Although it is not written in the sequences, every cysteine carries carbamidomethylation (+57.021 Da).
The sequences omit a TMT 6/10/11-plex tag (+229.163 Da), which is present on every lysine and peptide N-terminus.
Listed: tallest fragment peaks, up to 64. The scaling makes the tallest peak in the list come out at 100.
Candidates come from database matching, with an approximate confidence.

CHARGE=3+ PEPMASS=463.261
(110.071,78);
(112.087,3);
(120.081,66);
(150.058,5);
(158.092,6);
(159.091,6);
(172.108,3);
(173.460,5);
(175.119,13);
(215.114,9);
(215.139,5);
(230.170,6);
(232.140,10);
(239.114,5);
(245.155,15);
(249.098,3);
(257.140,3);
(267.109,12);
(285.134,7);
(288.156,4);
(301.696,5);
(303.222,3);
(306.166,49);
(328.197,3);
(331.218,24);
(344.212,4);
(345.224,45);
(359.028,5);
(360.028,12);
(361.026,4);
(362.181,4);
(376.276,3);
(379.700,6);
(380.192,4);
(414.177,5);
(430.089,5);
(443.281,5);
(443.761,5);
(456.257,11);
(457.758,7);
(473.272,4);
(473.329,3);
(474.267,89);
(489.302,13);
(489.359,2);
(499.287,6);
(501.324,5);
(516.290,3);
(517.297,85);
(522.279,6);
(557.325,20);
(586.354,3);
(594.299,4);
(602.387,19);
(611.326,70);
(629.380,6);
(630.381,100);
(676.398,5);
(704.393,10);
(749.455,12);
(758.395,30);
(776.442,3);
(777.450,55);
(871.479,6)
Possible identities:
1. TWLFHEIGR (confidence 0.99)
PTMs: only the fixed ones; Chemical formula: C63[13C]4H99N16[15N]O15; Theoretical neutral mass: 1386.7611 Da; Matched intensity: 86%; Bond coverage: 8 of 8; Measured neutral mass: 1386.761 Da; Residues whose order the peaks leave open: none
What each peak is: y1 = 175.12, y2 = 232.14, y3 = 345.22, y4 = 474.27, y5 = 611.33, y5++ = 306.17, y6 = 758.40, y6++ = 379.70, y7 = 871.48, b1 = 331.22, b2 = 517.30, b3 = 630.38, b4 = 777.45, b5++ = 457.76, b6++ = 522.28, y1-NH3 = 158.09, y2-NH3 = 215.11, y3-NH3 = 328.20, y4-H2O = 456.26, y5-NH3 = 594.30, b2-H2O = 499.29, a1 = 303.22, a2 = 489.30, a3 = 602.39, a4 = 749.46, internal-HE-CO = 239.11, internal-HE-H2O = 249.10, internal-FH-CO = 257.14, internal-HE = 267.11, internal-FH = 285.13, internal-HEI-H2O = 362.18, internal-HEI = 380.19, internal-FHE = 414.18, Imm-H = 110.07, Imm-R-NH3 = 112.09, Imm-F = 120.08, Imm-W = 159.09, intact tag = 230.17

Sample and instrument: In terms of species, the sample is from Homo sapiens. Experimental condition: material: sperm from semen; clinical group: normal. The peptides result from digestion with trypsin. Spectra were recorded on Orbitrap Fusion using HCD fragmentation.